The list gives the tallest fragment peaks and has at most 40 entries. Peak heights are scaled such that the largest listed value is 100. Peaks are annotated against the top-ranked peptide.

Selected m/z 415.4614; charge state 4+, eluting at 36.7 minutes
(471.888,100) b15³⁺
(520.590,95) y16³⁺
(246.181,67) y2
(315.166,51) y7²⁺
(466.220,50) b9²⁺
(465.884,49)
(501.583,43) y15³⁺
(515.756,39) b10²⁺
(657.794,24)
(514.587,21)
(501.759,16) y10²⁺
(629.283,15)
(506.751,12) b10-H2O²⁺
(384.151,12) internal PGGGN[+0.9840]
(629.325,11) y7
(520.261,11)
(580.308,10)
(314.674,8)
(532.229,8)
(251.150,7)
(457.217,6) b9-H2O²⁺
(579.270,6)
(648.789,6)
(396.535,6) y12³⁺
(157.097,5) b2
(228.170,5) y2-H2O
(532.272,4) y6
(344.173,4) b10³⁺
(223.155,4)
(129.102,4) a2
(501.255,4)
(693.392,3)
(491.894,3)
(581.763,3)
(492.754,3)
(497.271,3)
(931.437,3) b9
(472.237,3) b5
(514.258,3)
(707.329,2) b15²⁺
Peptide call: VGSLDNAHHVPGGGN[+0.9840]VK
Confidence: near certain
Modified residues: deamidation on N15
Molecular formula: C70H111N23O24
Error: -0.4 ppm
Cleavages seen: 8 of 16
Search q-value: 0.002
Measured neutral mass: 1657.816 Da
Order not fixed by the main ion series: S3-D5, N6-A7, G12-N15, V16-K17

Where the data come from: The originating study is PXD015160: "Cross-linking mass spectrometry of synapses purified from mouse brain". The analysed material came from Mus musculus. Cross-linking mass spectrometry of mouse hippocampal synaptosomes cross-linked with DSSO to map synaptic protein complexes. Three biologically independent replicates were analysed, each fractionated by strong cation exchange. Experimental condition: material: hippocampal synaptosomes; treatment: DSSO cross-linking. The protease here was trypsin. Instrument: LTQ Orbitrap (fragmentation by CID).